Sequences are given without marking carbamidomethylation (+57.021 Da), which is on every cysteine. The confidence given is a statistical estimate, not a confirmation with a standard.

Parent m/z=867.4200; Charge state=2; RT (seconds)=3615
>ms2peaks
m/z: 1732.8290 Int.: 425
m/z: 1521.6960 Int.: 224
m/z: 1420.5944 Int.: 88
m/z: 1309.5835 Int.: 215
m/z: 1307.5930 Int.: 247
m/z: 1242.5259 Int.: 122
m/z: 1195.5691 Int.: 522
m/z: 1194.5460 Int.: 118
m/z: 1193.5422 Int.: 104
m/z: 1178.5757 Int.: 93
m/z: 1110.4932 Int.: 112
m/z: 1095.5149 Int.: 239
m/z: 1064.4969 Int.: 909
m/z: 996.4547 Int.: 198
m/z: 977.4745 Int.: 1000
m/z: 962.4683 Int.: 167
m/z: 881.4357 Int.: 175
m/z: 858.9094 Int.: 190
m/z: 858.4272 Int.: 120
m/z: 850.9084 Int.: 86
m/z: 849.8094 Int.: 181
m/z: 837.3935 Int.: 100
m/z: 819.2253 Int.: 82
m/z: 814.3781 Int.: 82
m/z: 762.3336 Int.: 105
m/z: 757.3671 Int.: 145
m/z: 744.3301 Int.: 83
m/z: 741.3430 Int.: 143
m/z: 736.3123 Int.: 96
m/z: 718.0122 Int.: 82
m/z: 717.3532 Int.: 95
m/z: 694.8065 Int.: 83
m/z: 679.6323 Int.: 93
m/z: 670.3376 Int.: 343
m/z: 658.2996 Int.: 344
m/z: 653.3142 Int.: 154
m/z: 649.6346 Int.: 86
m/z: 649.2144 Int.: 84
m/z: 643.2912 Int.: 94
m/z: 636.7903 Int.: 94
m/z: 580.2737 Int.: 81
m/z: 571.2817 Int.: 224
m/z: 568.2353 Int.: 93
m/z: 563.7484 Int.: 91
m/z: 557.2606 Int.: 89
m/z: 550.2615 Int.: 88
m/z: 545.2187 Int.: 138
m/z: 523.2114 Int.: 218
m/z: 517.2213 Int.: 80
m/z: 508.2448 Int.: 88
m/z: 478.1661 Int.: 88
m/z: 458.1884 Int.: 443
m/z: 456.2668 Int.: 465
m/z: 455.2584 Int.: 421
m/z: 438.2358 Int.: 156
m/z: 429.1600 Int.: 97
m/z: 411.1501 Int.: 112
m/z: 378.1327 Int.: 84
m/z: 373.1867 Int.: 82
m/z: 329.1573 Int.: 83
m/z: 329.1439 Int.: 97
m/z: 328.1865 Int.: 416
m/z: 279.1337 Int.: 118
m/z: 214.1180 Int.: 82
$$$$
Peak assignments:
* 455.2584 = y4
* 717.3532 = y6
* 977.4745 = y8
* 1064.4969 = y9
* 1193.5422 = y10
* 1307.5930 = y11
* 1521.6960 = y13
* 328.1865 = b3
* 670.3376 = b6
* 757.3671 = b7
* 438.2358 = y4-NH3
* 653.3142 = b6-NH3
* 837.3935 = b8-NH3
* 858.4272 = p-H2O²⁺
* 858.9094 = p-NH3²⁺
* 329.1439 = internal-DVN
* 458.1884 = internal-DVNE
* 1194.5460 = y10 iso1
Ranked matches:
#1 VIDVNESPYFDPNPK | 99%
PTMs: none
Chemical formula: C79H116N18O26
Precursor error: -3.1 ppm
Intensity explained: 45%
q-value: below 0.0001

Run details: The protease here was trypsin. The mass spectrometer used for acquisition was timsTOF Pro.